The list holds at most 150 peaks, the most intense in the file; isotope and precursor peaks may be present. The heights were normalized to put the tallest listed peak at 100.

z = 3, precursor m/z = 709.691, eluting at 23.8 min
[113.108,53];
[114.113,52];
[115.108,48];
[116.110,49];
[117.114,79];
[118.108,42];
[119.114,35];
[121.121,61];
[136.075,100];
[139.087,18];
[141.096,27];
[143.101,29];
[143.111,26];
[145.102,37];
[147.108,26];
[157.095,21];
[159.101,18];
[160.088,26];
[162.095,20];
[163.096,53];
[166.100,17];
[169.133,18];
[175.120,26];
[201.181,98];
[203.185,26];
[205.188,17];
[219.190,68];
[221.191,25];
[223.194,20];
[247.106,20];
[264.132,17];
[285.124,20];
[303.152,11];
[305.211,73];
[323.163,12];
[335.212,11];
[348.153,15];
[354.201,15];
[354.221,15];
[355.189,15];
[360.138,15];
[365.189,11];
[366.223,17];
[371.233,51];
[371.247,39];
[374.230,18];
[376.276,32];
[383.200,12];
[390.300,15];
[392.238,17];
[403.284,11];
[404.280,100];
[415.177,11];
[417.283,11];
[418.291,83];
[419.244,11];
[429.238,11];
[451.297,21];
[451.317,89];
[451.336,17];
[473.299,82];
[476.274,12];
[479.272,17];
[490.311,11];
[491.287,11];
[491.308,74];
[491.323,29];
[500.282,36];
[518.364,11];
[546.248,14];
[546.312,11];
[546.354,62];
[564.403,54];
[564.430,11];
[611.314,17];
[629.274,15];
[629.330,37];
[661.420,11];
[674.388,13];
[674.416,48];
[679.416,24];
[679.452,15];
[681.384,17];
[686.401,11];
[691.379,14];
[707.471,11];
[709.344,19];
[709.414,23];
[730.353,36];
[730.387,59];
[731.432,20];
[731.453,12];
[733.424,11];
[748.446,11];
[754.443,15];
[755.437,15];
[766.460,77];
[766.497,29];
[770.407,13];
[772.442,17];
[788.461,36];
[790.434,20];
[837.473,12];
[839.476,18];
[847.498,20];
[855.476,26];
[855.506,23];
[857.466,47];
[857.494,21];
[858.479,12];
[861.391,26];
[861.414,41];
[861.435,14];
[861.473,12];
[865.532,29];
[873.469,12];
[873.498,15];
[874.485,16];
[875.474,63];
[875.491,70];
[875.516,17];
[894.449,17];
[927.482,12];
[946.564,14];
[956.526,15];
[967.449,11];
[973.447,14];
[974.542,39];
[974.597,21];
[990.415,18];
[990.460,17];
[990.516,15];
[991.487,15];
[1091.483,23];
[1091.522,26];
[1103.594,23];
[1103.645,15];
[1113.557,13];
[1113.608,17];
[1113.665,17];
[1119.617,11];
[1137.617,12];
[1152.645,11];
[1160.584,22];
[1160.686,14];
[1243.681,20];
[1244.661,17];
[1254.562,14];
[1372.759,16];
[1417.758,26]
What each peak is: 175.12 [y1+ +R]; 371.23 [y3+ +PV]; 500.28 [y4+ +E]; 629.33 [y5+ +E]; 730.39 [y6+ +T]; 861.41 [y7+ +M]; 990.46 [y8+ +E]; 1091.52 [y9+ +T]; 546.25 [y9++]; 1254.56 [y10+ +Y]; 404.28 [b1+ +[+304.2054]-V]; 491.31 [b2+ +S]; 772.44 [b5+ +PPS]; 873.50 [b6+ +T]; 1137.62 [b8+ +YT]; 354.22 [y3-NH3+]; 611.31 [y5-H2O+]; 973.45 [y8-NH3+]; 473.30 [b2-H2O+]; 754.44 [b5-H2O+]; 855.48 [b6-H2O+]; 1119.62 [b8-H2O+]; 360.14 [int. TEE]; 136.08 [immonium Y]; 305.21 [cleaved tag]; 113.11 [tag reporter]; 114.11 [tag reporter]; 115.11 [tag reporter]; 116.11 [tag reporter]; 117.11 [tag reporter]; 118.11 [tag reporter]; 119.11 [tag reporter]; 121.12 [tag reporter]
Peptide: [+304.2054]-VSPPSTYTEMTEEPVR, 99%
Modified residues: an iTRAQ 8-plex tag on the N-terminus; Elemental formula: C85[13C]7H147N22[15N]O32S; Calculated mass: 2126.0508 Da; Intensity explained: 33%; Residues whose order the peaks leave open: P3-S5, P14-V15

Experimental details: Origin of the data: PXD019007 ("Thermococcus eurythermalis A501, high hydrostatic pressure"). This one is from Thermococcus eurythermalis. The sample: strain: A501; material: cells; medium: Thermococcales rich medium; genome: CP008887-CP008888. Peptides were produced with trypsin as the protease. Data acquired on TripleTOF 5600.